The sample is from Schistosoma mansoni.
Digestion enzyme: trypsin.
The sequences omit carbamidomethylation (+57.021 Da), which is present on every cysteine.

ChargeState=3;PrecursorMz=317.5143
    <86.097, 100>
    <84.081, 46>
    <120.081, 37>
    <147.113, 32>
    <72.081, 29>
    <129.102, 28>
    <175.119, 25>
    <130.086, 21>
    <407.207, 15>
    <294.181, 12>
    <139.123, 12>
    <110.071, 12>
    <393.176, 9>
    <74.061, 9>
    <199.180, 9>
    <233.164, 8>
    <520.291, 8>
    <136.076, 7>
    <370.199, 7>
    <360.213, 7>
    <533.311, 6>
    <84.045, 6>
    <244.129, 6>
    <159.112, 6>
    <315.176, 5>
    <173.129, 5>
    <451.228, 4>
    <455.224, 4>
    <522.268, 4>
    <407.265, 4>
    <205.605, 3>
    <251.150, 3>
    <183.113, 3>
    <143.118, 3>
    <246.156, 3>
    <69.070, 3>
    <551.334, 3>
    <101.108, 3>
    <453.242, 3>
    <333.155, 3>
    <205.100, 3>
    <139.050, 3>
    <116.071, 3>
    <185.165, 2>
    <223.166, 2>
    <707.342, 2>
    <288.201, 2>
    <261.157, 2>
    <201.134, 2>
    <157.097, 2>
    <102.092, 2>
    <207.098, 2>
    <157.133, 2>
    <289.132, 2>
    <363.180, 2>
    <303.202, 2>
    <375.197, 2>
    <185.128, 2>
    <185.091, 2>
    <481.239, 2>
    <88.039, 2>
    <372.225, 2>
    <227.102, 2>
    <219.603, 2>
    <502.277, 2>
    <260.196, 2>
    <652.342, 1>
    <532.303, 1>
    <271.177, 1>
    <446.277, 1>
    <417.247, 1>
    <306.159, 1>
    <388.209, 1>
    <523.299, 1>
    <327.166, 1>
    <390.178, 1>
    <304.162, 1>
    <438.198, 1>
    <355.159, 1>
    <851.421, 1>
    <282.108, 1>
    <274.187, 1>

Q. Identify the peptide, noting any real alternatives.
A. {"KDQTALFK": 0.95}

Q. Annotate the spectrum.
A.
* 147.11 = y1
* 74.06 = y1²⁺
* 294.18 = y2
* 407.27 = y3
* 244.13 = b2
* 129.10 = y1-H2O
* 130.09 = y1-NH3
* 227.10 = b2-NH3
* 355.16 = b3-NH3
* 455.22 = b4-H2O
* 101.11 = a1
* 84.05 = imm Q-NH3
* 84.08 = imm K-NH3
* 86.10 = imm L/I
* 88.04 = imm D
* 120.08 = imm F

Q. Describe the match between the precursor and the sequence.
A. Calculation gives m/z 317.5150, hence an error of -2.3 ppm.

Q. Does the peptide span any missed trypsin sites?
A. Uncut after K1; total 1.